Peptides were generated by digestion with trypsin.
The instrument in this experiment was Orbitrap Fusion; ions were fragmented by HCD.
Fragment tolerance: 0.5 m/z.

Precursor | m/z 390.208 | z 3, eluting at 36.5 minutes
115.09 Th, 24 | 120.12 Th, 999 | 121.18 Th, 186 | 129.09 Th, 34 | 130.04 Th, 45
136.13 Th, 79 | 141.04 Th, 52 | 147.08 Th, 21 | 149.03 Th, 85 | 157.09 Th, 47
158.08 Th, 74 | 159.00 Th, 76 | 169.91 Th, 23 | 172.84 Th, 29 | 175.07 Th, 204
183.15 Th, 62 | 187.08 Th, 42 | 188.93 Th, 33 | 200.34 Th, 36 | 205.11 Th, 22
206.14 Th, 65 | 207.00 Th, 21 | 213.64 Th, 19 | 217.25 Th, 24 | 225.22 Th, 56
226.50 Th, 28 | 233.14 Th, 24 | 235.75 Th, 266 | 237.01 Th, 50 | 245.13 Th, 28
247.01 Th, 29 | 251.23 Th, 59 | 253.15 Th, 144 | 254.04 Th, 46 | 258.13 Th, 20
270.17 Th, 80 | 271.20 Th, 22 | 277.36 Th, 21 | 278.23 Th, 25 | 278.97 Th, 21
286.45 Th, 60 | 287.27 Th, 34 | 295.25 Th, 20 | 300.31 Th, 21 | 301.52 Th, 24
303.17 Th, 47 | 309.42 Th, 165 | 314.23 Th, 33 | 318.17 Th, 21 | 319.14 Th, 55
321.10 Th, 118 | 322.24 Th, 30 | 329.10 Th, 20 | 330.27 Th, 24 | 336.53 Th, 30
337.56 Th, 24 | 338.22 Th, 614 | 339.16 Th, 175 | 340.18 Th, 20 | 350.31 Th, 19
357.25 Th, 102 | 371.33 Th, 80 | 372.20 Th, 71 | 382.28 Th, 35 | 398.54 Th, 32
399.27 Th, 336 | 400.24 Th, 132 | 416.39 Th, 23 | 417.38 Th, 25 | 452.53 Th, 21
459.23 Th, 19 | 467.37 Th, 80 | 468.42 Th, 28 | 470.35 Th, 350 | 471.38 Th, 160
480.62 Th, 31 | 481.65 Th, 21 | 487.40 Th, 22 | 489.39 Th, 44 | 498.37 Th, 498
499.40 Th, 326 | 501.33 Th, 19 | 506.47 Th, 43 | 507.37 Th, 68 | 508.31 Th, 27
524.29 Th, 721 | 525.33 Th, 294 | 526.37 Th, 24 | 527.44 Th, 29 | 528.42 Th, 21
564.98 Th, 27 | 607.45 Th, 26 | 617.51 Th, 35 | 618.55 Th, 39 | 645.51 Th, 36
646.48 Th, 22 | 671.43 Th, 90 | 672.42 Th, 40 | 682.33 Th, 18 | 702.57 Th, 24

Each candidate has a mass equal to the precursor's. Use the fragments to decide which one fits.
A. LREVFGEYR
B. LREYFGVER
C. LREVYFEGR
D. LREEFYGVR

A. Number of matched b and y ions: 15 for A, 6 for B, 9 for C and 7 for D.

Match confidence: 99%
Interpreted peaks:
- imm. F, 120.12
- y4, 524.29
- y2, 338.22
- b4, 498.37
- b3, 399.27
- y4 isotope, 525.33
- y1, 175.07
- b2-NH3, 253.15
- y2-NH3, 321.10
- y5, 671.43
- a3, 371.33
- b2, 270.17
- imm. Y, 136.13
- y5 isotope, 672.42